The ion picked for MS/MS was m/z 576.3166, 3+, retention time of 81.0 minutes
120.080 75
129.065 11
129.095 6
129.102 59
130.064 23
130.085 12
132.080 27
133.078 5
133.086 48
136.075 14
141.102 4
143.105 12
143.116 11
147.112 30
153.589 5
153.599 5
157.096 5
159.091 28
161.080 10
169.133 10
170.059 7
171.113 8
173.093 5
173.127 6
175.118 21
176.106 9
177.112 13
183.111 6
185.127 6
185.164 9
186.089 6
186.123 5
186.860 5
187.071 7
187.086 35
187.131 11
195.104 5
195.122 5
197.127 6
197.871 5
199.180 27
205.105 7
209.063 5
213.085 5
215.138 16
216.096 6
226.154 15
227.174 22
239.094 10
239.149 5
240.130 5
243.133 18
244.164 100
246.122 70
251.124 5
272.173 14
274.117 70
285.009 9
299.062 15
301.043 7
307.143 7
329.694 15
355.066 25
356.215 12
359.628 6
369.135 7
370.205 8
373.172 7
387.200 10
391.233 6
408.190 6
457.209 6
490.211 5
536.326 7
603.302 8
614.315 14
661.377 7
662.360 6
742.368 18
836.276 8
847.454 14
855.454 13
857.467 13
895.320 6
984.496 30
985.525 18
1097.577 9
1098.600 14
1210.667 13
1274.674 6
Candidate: SWLLELGAGALKEDPK
Probability correct: 0.90
Modifications: none
Formula: C79H127N19O24
Mass error: -1.3 ppm
Intensity explained: 35%
Backbone bonds with an ion: 7 of 15
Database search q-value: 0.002
Protein: 6-phosphogluconate dehydrogenase (Decarboxylating) (gnd, A0A0K2GAZ1)
Location: 216-231
Measured neutral mass: 1725.928 Da
Residues the ladder does not order: S1-W2, L4-E5, G7-A8, G9-D14
Fragment annotation: y1-18 at 129.102; y1-17 at 130.085; y1 at 147.112; immonium W at 159.091; y2-18 at 226.154; y2 at 244.164; a2 at 246.122; b2 at 274.117; internal-LLE at 356.215; internal-KED at 373.172; b3 at 387.200; y13-17^2+ at 662.360; y8 at 857.467; y10 at 985.525; y11 at 1098.600

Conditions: The sample comes from Nitrospira moscoviensis. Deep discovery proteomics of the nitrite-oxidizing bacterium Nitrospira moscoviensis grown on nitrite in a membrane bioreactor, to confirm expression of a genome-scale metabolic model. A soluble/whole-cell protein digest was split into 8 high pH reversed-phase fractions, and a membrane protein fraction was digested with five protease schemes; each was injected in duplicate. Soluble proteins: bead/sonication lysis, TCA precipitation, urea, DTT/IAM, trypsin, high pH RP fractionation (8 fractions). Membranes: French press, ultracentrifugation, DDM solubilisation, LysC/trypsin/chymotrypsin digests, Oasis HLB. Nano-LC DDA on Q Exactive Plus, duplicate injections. The sample was digested using trypsin.